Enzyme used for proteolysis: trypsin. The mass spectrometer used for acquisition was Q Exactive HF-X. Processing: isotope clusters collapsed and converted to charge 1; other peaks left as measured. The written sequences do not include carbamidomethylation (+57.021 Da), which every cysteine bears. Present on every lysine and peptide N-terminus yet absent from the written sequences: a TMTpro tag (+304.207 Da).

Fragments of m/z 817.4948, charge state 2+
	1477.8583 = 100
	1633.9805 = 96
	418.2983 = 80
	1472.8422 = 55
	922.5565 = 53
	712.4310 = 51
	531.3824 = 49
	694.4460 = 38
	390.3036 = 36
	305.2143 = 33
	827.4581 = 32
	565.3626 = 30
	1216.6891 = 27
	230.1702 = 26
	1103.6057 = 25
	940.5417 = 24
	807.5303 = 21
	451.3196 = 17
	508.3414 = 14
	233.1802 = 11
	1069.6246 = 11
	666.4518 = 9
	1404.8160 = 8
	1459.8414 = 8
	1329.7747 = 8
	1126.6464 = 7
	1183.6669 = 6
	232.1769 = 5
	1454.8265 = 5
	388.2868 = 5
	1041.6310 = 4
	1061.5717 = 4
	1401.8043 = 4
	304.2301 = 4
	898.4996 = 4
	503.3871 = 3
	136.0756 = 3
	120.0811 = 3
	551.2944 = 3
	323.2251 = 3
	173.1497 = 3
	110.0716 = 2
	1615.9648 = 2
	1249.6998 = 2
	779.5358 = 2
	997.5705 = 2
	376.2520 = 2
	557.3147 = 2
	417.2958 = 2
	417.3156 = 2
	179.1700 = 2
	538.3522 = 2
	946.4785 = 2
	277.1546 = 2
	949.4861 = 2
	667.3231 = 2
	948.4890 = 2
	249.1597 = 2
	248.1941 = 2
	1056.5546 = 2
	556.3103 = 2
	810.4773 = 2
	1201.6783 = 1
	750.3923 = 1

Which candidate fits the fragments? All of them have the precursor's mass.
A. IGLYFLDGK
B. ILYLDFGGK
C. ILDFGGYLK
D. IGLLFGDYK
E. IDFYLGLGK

Choose B, ILYLDFGGK. b and y ions with a match: 6 for A, 16 for B, 6 for C, 4 for D and 6 for E.

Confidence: 99%
Peak identities:
- 451.3196: y1
- 508.3414: y2
- 565.3626: y3
- 712.4310: y4
- 827.4581: y5
- 940.5417: y6
- 1103.6057: y7
- 1216.6891: y8
- 418.2983: b1
- 531.3824: b2
- 694.4460: b3
- 807.5303: b4
- 922.5565: b5
- 1069.6246: b6
- 1126.6464: b7
- 1183.6669: b8
- 390.3036: a1
- 503.3871: a2
- 666.4518: a3
- 779.5358: a4
- 1041.6310: a6
- 1633.9805: parent
- 249.1597: internal-LY-CO
- 277.1546: internal-LY
- 120.0811: Imm-F
- 136.0756: Imm-Y
- 305.2143: intact tag